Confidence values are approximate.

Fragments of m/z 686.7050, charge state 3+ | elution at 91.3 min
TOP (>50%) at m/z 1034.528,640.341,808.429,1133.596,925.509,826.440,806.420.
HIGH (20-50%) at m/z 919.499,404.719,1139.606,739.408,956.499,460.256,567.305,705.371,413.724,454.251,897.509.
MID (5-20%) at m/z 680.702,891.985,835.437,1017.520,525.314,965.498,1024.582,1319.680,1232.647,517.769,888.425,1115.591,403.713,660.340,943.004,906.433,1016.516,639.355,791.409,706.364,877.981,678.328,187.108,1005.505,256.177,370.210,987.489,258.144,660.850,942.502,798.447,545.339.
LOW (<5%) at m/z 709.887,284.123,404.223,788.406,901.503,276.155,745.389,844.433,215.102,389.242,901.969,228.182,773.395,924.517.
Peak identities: 276.155 is y2 +EK, 389.242 is y3 +L, 545.339 is y4 +R, 705.371 is y5 +C(+57.02), 806.420 is y6 +T, 403.713 is y6++, 919.499 is y7 +L, 460.256 is y7++, 1034.528 is y8 +D, 517.769 is y8++, 1133.596 is y9 +V, 567.305 is y9++, 709.887 is y12++ +VSV, 901.969 is y16++, 256.177 is b2 +RV, 525.314 is b5 +PTA, 640.341 is b6 +N(+0.98), 739.408 is b7 +V, 370.210 is b7++, 826.440 is b8 +S, 413.724 is b8++, 925.509 is b9 +V, 1024.582 is b10 +V, 1139.606 is b11 +D, 835.437 is b15++, 891.985 is b16++ +L, 956.499 is b17++ +E, 258.144 is y2-H2O, 788.406 is y6-H2O, 1016.516 is y8-H2O, 1115.591 is y9-H2O, 844.433 is y15-H2O++, 942.502 is y17-H2O++, 808.429 is b8-H2O, 404.719 is b8-H2O++, 454.251 is b9-H2O++, 228.182 is a2, 798.447 is a8, 897.509 is a9, 680.702 is precursor-H2O+++, 187.108 is int(VS), 215.102 is int(N(+0.98)V), 943.004 is y17-H2O++ isotope
Peptide call: RVPTAN(+0.98)VSVVDLTC(+57.02)RLEK (confidence 0.99)
Elemental formula: C87H152N26O29S
Mass error: -0.4 ppm
Share of listed intensity explained: 88%
Backbone bonds with an ion: 14 of 17
Protein match: Glyceraldehyde-3-phosphate dehydrogenase (GAPDH, P04406)
Location: 234-251
Species: Homo sapiens
Measured neutral mass: 2057.093 Da
Stretches of unproven order: R1-V2, P3-A5

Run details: The sample derives from Homo sapiens. The sample: run type: fraction series; material: cell lysate tryptic digest; method: 2D SCX-RP UHPLC-MS/MS, long gradients; fraction: SCX 100 mM salt step. How were the ions fragmented? By HCD.